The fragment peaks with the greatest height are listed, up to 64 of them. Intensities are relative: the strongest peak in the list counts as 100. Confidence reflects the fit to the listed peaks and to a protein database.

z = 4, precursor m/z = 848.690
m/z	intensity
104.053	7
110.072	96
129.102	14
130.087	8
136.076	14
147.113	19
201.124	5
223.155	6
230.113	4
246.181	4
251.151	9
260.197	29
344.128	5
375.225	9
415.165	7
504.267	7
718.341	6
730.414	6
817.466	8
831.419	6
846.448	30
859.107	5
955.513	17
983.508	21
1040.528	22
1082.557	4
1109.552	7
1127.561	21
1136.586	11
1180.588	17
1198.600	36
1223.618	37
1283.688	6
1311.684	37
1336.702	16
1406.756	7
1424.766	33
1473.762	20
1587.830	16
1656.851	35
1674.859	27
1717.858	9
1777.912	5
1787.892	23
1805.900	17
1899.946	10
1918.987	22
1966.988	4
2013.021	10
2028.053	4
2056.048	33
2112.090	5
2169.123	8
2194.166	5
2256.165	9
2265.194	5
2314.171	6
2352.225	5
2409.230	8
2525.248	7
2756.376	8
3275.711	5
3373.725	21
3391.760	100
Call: DRFVLSAGHGSALLYSMLHLSGFDLSIEDLK (prob. 98%)
Elemental formula: C153H239N39O46S; Theoretical neutral mass: 3390.7282 Da; Share of listed intensity explained: 88%; Bonds covered: 19 of 30; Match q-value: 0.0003; Protein: Transketolase (tkt, P45694); Protein positions: 59-89
Annotation: y1 147.113, y2 260.197, y3 375.225, y4 504.267, y7 817.466, y10 1136.586, y11 1223.618, y12 1336.702, y13 1473.762, y19 2194.166, y20 2265.194, y21 2352.225, y22 2409.230, b8 846.448, b9 983.508, b10 1040.528, b11 1127.561, b12 1198.600, b13 1311.684, b14 1424.766, b15 1587.830, b16 1674.859, b17 1805.900, b18 1918.987, b19 2056.048, b20 2169.123, b21 2256.165, b24^3 859.107, b30^3 1082.557, y1-H2O 129.102, y1-NH3 130.087, b11-H2O 1109.552, b12-H2O 1180.588, b14-H2O 1406.756, b16-H2O 1656.851, b17-H2O 1787.892, a9 955.513, a13 1283.688, a17 1777.912, a19 2028.053, prec 3391.760, internal LS 201.124, internal LH-CO 223.155, internal LH 251.151, imm(M) 104.053, imm(H) 110.072, imm(Y) 136.076

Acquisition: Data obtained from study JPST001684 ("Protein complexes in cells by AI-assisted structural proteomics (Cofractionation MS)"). Taxonomy: Bacillus subtilis subsp. subtilis str. 168. The sample: strain: 168. The proteins had been digested by trypsin. Run on Q Exactive.